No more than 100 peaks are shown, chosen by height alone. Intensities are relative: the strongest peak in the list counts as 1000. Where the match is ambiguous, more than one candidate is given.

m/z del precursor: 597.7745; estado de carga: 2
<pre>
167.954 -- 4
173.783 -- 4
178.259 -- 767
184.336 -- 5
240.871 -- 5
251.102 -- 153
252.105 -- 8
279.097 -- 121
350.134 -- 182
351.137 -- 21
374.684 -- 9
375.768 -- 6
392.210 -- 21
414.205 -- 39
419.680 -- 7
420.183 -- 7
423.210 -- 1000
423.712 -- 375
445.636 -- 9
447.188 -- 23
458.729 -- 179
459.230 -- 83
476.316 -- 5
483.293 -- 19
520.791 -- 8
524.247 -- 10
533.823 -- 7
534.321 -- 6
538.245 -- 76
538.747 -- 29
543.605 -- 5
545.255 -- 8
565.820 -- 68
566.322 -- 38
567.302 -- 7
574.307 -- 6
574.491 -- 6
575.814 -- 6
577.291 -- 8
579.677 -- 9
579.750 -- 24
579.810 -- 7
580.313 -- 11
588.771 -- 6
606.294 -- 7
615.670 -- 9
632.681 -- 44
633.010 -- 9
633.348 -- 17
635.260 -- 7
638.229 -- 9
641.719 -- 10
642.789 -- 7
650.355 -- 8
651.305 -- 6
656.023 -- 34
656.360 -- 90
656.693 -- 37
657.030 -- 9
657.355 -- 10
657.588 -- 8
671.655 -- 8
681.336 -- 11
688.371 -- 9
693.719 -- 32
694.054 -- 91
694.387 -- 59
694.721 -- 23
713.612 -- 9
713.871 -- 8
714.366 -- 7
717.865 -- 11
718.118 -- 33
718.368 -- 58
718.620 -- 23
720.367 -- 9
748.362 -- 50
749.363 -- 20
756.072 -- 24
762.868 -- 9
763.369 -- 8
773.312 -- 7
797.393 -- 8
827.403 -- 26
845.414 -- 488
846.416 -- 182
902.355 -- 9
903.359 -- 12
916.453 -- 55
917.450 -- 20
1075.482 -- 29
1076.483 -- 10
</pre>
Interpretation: DYAPPPRDYT (0.90)
Theoretical neutral mass: 1193.5353 Da
Precursor mass error: -0.7 ppm
Matched intensity: 63%
Neutral mass: 1193.534 Da
Order not fixed by the main ion series: D1-Y2, P6-R7, D8-Y9
Fragment ions: [(251.102, "a2"), (252.105, "a2 isotope"), (279.097, "b2"), (350.134, "b3"), (351.137, "b3 isotope"), (374.684, "y6^2+"), (414.205, "y7-H2O^2+"), (423.210, "y7^2+"), (423.712, "y7^2+ isotope"), (447.188, "b4"), (458.729, "y8^2+"), (459.230, "y8^2+ isotope"), (538.245, "b9^2+"), (538.747, "b9^2+ isotope"), (588.771, "prec-H2O^2+"), (651.305, "y5"), (748.362, "y6"), (749.363, "y6 isotope"), (797.393, "b7"), (827.403, "y7-H2O"), (845.414, "y7"), (846.416, "y7 isotope"), (916.453, "y8"), (917.450, "y8 isotope"), (1075.482, "b9"), (1076.483, "b9 isotope")]

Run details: The biological material was derived from Homo sapiens. Conditions of this sample: material: brain tumor tissue; clinical group: medulloblastoma; extract: HLA class I immunoprecipitation (W6/32). The experiment did not involve protease digestion of the sample. Spectra were recorded on Orbitrap Fusion Lumos using CID fragmentation.